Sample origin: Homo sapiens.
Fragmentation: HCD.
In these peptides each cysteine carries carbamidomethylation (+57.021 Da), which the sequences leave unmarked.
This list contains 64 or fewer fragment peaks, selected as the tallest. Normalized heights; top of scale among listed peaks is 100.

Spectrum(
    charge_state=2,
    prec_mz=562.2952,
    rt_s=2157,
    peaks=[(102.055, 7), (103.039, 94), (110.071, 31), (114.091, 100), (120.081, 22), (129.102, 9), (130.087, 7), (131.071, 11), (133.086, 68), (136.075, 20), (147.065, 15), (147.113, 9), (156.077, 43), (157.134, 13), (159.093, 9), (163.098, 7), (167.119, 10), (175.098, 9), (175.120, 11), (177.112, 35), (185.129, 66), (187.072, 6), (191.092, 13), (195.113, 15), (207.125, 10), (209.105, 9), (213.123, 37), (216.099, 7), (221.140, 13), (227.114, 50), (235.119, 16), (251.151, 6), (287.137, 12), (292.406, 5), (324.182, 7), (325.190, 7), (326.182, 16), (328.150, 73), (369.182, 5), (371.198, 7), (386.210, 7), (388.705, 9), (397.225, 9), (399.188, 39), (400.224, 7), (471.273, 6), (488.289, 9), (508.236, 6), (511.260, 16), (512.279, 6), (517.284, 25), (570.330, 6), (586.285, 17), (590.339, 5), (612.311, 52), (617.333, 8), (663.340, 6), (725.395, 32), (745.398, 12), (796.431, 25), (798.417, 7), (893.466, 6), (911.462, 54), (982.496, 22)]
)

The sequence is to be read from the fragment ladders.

Neutral precursor mass: 1122.576 Da, from m/z 562.2952 at charge 2+.

y series | from C-terminus | start H2O + H+ (19.018):
y1 156.077: +137.059 = H
y2 227.114: +71.037 = A
y3 326.182: +99.068 = V
y5 511.260: +185.078 = tentatively A + N, or G + Q, order unknown
y6 612.311: +101.051 = T
y7 725.395: +113.084 = L/I
y8 796.431: +71.036 = A
y9 911.462: +115.031 = D
y10 982.496: +71.034 = A
Remaining mass between the last y ion and MH+: 141.09 = V with the terminal +42.01

We read the b series from the N-terminus, starting from a proton (1.007):
b? 213.123: +212.116 = an unread stretch
b? 328.150: +115.027 = D
b? 399.188: +71.038 = A

These singly charged ions give only part of the sequence: [Acetyl]-VADALT[185.078]VAH. Mass does not tell L from I, so L stands for either.

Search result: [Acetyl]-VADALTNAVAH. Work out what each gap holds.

The gap of 185.078 is NA, calculated 185.080.
The whole peptide comes to 1122.567 Da, against 1122.576 measured.

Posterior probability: 0.99
Ions assigned: imm(H) = 110.071, a1 = 114.091, y1 = 156.077, a2 = 185.129, int AD = 187.072, b2-H2O = 195.113, y2-H2O = 209.105, b2 = 213.123, int TN = 216.099, y2 = 227.114, int TNA = 287.137, y3 = 326.182, b3 = 328.150, b4 = 399.188, y5 = 511.260, y6 = 612.311, y7 = 725.395, y8 = 796.431, y9 = 911.462, y10 = 982.496